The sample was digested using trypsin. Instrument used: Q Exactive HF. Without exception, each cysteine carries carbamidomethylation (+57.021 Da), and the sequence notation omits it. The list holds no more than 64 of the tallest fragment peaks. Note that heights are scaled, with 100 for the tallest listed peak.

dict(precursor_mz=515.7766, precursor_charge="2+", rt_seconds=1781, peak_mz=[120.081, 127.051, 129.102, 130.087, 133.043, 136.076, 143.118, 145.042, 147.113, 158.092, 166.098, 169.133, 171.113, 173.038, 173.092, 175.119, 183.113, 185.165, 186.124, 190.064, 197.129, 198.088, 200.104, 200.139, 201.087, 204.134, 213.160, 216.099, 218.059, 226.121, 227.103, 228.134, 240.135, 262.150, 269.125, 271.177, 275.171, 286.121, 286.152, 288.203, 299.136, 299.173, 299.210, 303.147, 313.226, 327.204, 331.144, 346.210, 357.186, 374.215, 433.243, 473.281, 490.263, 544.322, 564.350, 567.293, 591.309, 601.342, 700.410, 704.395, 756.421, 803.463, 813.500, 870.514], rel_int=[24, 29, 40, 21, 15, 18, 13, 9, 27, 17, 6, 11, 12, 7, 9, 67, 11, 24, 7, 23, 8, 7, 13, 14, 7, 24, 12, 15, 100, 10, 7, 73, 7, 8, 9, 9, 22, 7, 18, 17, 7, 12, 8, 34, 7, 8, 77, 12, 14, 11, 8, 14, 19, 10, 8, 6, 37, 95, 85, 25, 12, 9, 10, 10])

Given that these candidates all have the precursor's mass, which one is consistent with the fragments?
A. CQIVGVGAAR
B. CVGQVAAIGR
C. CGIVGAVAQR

The peptide is CGIVGAVAQR (C). b and y ions that find a matching peak: 4 for A, 2 for B and 10 for C.

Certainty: 99%
Assigned peaks: 218.059: b2, 601.342: y6, 700.410: y7, 331.144: b3, 228.134: internal-VGA, 175.119: y1, 303.147: a3, 185.165: internal-IV-28, 190.064: a2, 286.152: y2-17, 158.092: y1-17, 133.043: a1, 473.281: y4, 357.186: y3-17, 143.118: internal-GI-28, 200.104: internal-AQ, 299.173: internal-VAQ, 171.113: internal-GI, 213.160: internal-IV, 374.215: y3, 544.322: y5, 813.500: y8, 870.514: y9, 327.204: internal-GIVG